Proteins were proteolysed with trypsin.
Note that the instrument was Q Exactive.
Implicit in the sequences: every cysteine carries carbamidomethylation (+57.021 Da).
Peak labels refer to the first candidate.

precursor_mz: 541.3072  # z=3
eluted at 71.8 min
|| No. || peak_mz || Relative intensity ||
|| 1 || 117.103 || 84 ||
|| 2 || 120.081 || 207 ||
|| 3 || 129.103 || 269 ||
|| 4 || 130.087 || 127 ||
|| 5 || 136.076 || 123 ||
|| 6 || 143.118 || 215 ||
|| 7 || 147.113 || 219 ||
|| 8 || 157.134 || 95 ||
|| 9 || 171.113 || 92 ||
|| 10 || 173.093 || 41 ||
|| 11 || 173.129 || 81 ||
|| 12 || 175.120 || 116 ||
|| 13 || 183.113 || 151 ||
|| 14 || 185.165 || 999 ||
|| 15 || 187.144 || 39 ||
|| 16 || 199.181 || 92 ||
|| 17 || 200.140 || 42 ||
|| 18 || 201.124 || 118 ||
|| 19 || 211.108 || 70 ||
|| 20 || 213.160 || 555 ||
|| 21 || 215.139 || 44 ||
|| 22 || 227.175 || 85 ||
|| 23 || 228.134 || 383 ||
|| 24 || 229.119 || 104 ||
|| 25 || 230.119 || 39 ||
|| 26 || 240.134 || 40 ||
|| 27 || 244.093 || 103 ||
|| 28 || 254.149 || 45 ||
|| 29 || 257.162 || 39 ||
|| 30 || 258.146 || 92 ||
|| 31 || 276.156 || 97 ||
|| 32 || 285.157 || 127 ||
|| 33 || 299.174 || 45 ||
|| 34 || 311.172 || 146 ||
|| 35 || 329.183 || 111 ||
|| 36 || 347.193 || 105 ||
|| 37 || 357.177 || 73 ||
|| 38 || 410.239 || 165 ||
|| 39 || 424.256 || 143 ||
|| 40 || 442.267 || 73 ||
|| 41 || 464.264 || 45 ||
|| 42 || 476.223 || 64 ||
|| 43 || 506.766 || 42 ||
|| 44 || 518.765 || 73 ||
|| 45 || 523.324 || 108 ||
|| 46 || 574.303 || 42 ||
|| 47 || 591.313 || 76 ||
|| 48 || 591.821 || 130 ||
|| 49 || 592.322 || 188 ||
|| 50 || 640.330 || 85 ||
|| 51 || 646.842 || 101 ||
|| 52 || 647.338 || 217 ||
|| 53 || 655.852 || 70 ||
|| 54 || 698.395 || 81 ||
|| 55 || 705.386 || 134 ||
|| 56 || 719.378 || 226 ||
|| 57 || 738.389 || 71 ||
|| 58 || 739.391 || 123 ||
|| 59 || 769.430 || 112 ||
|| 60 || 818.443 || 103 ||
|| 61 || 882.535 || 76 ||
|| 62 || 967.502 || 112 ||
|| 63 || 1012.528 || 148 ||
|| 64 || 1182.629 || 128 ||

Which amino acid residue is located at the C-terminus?
K (lysine).

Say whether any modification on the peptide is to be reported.
Negative.

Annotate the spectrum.
129.103: y1-H2O+; 130.087: y1-NH3+; 143.118: int(GL-CO); 147.113: y1+; 171.113: int(GL); 185.165: a2+; 200.140: int(VQ-CO); 213.160: b2+; 228.134: int(VQ); 258.146: y2-H2O+; 276.156: y2+; 285.157: int(VQG); 299.174: int(QGL); 329.183: y3-H2O+; 347.193: y3+; 442.267: y4-H2O+; 506.766: y10++; 591.821: y12++; 592.322: y12++ isotope; 646.842: y13-H2O++; 647.338: y13-NH3++; 655.852: y13++; 705.386: y14++; 719.378: y7+; 818.443: y8+; 1012.528: y10+; 1182.629: y12+

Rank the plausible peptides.
VLVQGLGHVGMALAEK
Confidence in the match: secure
Other possibilities: n/a

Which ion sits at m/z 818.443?
Peak m/z 818.443 -> y8+: the last 8 residues (VGMALAEK), charge 1+.

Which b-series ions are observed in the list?
b2.

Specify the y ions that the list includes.
y1, y2, y3, y7, y8, y10, y12, y13 and y14.

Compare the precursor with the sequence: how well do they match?
From the calculated m/z, 541.3080, an error of -1.5 ppm follows.